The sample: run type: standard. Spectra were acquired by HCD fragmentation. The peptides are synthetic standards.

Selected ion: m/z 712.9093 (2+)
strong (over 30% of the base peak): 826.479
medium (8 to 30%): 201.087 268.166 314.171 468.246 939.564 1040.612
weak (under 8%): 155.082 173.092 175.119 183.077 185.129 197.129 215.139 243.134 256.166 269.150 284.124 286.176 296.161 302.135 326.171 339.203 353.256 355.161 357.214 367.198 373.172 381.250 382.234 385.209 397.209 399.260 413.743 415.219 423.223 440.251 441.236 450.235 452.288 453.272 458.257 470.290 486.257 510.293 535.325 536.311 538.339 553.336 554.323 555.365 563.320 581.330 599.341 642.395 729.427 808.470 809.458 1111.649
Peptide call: EALATLPSSPGLLR
Est. probability: 99%
Backbone bonds with an ion: 9 of 13
Precursor neutral mass: 1423.804 Da
Matched peaks: {"826.479": "y8", "1040.612": "y10", "201.087": "b2", "314.171": "b3", "468.246": "b5-18", "939.564": "y9", "268.166": "int PGL", "296.161": "b3-18", "1111.649": "y11", "581.330": "b6-18", "486.257": "b5", "555.365": "y5", "413.743": "y8(2+)", "173.092": "a2", "286.176": "a3", "729.427": "y7", "385.209": "b4", "185.129": "int AL", "175.119": "y1", "367.198": "b4-18", "809.458": "y8-17", "642.395": "y6", "381.250": "int PGLL", "183.077": "b2-18", "357.214": "a4", "808.470": "y8-18", "538.339": "y5-17", "155.082": "int PG", "399.260": "int LATL", "470.290": "y9(2+)", "599.341": "b6", "197.129": "int TL-18", "256.166": "int ALA", "215.139": "int TL"}